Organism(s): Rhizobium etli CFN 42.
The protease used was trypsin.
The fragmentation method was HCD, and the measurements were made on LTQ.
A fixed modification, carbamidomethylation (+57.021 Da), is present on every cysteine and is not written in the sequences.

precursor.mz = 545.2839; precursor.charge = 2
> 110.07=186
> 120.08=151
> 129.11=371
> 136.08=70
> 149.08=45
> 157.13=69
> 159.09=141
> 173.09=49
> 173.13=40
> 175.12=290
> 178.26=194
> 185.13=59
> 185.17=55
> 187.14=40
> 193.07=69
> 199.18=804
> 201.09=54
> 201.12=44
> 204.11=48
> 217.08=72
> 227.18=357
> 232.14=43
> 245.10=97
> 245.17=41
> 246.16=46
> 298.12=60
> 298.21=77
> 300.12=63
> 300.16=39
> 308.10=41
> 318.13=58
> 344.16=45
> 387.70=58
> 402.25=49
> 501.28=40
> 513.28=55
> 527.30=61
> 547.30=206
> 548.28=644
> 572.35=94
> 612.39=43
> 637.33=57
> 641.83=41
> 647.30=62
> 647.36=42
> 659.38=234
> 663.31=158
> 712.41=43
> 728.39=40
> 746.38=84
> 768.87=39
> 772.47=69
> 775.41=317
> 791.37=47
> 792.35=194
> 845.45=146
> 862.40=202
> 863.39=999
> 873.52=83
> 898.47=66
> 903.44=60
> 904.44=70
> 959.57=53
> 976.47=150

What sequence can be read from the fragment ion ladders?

The precursor at m/z 545.2839 with charge 2+ has a neutral mass of 1088.553 Da.

For the y series, read from the C-terminus and start from water plus a proton (19.018):
y1 175.12: +156.10 = R
y? 548.28: +373.16 = a gap (residues unknown)
y? 663.31: +115.03 = D
y? 792.35: +129.04 = E
y? 863.39: +71.04 = A
y? 976.47: +113.08 = L/I
Going from the last y ion to the whole peptide (MH+): 113.09 = L/I

The b-ion series, read from the N-terminus, with a start of 1.007 (one proton):
b2 227.18: +226.17 = possibly L/I + L/I
b3 298.21: +71.03 = A

The steps fix LLAED{373.16}R, where a mass stands for residues that they leave open. Mass does not tell L from I, so L stands for either.

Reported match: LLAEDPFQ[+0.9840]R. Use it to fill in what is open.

Gap 373.16 -> PFQ[+0.9840] (373.164)
The peptide's calculated mass is 1088.550 Da.

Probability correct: 0.95
Ions assigned:
120.08 → immonium F
157.13 → int. LA-CO
173.09 → int. AE-CO
175.12 → y1
185.13 → int. LA
199.18 → a2
201.09 → int. AE
227.18 → b2
298.21 → b3
548.28 → y4
663.31 → y5
792.35 → y6
863.39 → y7
976.47 → y8